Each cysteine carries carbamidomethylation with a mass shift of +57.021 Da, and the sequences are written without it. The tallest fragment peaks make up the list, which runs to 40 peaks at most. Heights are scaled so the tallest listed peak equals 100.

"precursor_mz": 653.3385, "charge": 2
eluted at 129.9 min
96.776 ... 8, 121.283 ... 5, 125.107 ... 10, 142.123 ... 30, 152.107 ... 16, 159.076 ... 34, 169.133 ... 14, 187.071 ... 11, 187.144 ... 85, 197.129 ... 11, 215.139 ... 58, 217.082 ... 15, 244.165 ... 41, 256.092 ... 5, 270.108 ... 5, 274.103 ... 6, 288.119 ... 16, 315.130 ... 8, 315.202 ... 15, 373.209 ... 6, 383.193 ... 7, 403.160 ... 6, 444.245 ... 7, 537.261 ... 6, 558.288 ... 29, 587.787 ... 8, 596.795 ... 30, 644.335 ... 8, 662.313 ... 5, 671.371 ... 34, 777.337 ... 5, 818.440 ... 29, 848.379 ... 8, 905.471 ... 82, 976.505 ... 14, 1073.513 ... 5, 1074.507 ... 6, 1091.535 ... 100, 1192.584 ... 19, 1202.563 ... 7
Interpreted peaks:
244.165: y2
315.202: y3
444.245: y4
558.288: y5
671.371: y6
818.440: y7
905.471: y8
976.505: y9
1091.535: y10
1192.584: y11
596.795: y11++
215.139: b2
1074.507: y10-NH3
537.261: y10-H2O++
587.787: y11-H2O++
197.129: b2-H2O
383.193: b4-H2O
187.144: a2
644.335: prec-H2O++
159.076: internal-AS
187.071: internal-N(deam)A
217.082: internal-TN(deam)
256.092: internal-N(deam)AS-H2O
270.108: internal-TN(deam)A-H2O
274.103: internal-N(deam)AS
288.119: internal-TN(deam)A
315.130: internal-NEA
Peptide: LTN(deam)ASFINEAPK (99%)
Calculated monoisotopic mass: 1304.6612 Da
Error: +0.9 ppm
Explained intensity: 85%
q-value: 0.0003

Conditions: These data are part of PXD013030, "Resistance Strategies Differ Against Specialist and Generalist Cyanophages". The sample: organism: Synechococcus; treatment: cyanophage infection. The peptides come from proteins digested with trypsin. Spectra were acquired by HCD fragmentation; the instrument was Q Exactive.